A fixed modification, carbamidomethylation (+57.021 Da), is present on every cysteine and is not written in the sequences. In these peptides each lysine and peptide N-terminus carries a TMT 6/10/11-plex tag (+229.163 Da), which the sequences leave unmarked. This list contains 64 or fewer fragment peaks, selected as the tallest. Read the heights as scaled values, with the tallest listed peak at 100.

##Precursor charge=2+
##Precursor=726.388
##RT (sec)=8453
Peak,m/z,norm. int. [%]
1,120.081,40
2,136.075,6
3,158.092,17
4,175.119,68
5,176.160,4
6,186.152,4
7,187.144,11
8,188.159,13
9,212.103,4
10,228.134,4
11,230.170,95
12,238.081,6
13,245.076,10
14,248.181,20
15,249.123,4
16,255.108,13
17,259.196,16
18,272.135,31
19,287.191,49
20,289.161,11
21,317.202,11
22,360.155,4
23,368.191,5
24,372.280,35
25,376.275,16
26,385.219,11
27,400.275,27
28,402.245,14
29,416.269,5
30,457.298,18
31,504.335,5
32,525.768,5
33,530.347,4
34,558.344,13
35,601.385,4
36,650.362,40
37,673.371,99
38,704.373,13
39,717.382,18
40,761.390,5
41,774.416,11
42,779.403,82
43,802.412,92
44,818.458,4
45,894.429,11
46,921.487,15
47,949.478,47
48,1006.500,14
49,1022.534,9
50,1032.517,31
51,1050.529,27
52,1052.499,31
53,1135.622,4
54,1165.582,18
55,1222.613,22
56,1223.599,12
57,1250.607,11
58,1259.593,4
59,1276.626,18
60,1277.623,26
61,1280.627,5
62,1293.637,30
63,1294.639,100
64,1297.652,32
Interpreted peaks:
* 175.119 = y1
* 289.161 = y2
* 402.245 = y3
* 650.362 = y5
* 779.403 = y6
* 894.429 = y7
* 1052.499 = y9
* 1165.582 = y10
* 287.191 = b1
* 400.275 = b2
* 457.298 = b3
* 558.344 = b4
* 673.371 = b5
* 802.412 = b6
* 949.478 = b7
* 1050.529 = b8
* 158.092 = y1-NH3
* 272.135 = y2-NH3
* 385.219 = y3-NH3
* 761.390 = y6-H2O
* 1032.517 = b8-H2O
* 259.196 = a1
* 372.280 = a2
* 530.347 = a4
* 774.416 = a6
* 921.487 = a7
* 1022.534 = a8
* 717.382 = precursor-H2O++
* 228.134 = internal-LN
* 245.076 = internal-DE
* 249.123 = internal-FT
* 120.081 = Imm-F
* 230.170 = whole tag
Shortlist:
- GIGTDEFTLNR - near certain
Modifications: only the fixed ones; Chemical formula: C60[13C]4H103N16[15N]O21; Theoretical neutral mass: 1450.7619 Da; Explained intensity: 70%; Bonds covered: 10 of 10; Source protein: Annexin A3 (ANXA3, P12429); Position in protein: 264-274; Taxon: Homo sapiens; Precursor neutral mass: 1450.761 Da

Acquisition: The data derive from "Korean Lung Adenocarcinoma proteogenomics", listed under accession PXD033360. Sample origin: Homo sapiens. Sample details: material: lung tissue; clinical group: never-smoker lung adenocarcinoma without EGFR or ALK alteration; extract: tryptic peptides, high-pH reversed-phase fraction, global proteome; fraction: 9. Protease: trypsin. Setup: Q Exactive, HCD.